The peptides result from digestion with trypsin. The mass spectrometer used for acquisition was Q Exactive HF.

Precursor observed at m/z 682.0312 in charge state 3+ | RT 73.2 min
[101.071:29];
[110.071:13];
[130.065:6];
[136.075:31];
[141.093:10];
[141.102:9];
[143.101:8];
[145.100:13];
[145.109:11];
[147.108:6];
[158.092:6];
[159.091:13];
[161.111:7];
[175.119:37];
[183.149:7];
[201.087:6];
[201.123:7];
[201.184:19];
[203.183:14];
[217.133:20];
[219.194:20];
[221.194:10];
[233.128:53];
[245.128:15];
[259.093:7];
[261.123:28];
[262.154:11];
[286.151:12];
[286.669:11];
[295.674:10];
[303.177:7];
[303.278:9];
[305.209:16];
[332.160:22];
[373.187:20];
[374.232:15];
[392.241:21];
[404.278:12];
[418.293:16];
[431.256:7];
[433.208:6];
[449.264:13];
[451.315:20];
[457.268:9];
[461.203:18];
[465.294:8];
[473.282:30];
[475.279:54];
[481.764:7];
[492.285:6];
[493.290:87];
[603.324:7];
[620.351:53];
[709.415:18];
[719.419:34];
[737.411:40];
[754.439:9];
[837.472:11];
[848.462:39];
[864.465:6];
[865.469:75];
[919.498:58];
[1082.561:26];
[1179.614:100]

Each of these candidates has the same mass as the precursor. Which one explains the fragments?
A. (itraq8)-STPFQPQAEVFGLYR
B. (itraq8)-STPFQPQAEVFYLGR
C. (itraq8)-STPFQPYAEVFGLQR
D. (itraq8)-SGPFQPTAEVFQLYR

C, sequence (itraq8)-STPFQPYAEVFGLQR.

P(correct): 99%
Fragment assignments:
m/z 175.119: y1
m/z 303.177: y2
m/z 473.282: y4
m/z 620.351: y5
m/z 719.419: y6
m/z 848.462: y7
m/z 919.498: y8
m/z 1082.561: y9
m/z 1179.614: y10
m/z 392.241: b1
m/z 493.290: b2
m/z 737.411: b4
m/z 865.469: b5
m/z 158.092: y1-NH3
m/z 286.151: y2-NH3
m/z 603.324: y5-NH3
m/z 475.279: b2-H2O
m/z 465.294: a2
m/z 709.415: a4
m/z 837.472: a5
m/z 201.087: internal-AE
m/z 217.133: internal-PF-CO
m/z 233.128: internal-PY-CO
m/z 245.128: internal-PF
m/z 261.123: internal-PY
m/z 332.160: internal-PYA
m/z 373.187: internal-PFQ
m/z 433.208: internal-EVFG
m/z 461.203: internal-PYAE
m/z 101.071: immonium Q
m/z 136.075: immonium Y